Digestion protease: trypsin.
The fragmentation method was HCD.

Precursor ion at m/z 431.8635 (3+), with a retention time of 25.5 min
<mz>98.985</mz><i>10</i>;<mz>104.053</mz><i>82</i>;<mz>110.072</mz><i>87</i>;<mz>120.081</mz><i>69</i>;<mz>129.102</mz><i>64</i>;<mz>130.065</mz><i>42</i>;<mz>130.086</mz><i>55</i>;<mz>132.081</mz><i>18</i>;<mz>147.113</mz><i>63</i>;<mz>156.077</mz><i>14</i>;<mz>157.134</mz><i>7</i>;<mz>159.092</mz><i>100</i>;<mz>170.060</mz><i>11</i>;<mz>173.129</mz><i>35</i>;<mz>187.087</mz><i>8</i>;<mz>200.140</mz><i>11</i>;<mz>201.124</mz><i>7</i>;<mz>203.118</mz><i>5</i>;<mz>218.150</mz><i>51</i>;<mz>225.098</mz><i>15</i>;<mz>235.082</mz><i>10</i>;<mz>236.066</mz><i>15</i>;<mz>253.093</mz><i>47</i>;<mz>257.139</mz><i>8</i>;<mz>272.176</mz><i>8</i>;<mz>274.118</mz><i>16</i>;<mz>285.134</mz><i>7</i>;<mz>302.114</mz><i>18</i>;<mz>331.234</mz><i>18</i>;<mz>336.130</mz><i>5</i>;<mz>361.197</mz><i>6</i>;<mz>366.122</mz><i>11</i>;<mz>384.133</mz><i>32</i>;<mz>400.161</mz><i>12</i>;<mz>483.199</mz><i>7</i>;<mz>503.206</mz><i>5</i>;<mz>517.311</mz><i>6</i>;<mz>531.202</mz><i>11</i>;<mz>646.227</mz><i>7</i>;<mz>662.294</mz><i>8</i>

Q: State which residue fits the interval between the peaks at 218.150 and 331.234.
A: Observed difference: 113.084. Matching residue: leucine or isoleucine (L/I). Residue mass: 113.084.

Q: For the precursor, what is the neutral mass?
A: 1292.569 Da, from (m/z − 1.00728) × 3.

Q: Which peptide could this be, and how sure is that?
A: MDHFMDWLAK
Assignment confidence: 99%

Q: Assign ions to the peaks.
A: y1 +K at 147.113; y2 +A at 218.150; y3 +L at 331.234; y4 +W at 517.311; b3 +MDH at 384.133; b4 +F at 531.202; y1-H2O at 129.102; y1-NH3 at 130.086; y2-H2O at 200.140; y2-NH3 at 201.124; b3-H2O at 366.122; a4 at 503.206; int. DH-CO at 225.098; int. DH at 253.093; int. HF-CO at 257.139; int. DW-CO at 274.118; int. HF at 285.134; int. DW at 302.114; int. DHF at 400.161; imm M at 104.053; imm H at 110.072; imm F at 120.081; imm W at 159.092

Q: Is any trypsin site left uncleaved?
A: Missed cleavages: none.

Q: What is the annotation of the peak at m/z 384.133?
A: You are looking at b3 at m/z 384.133, which corresponds to the first 3 residues (MDH), charge 1+.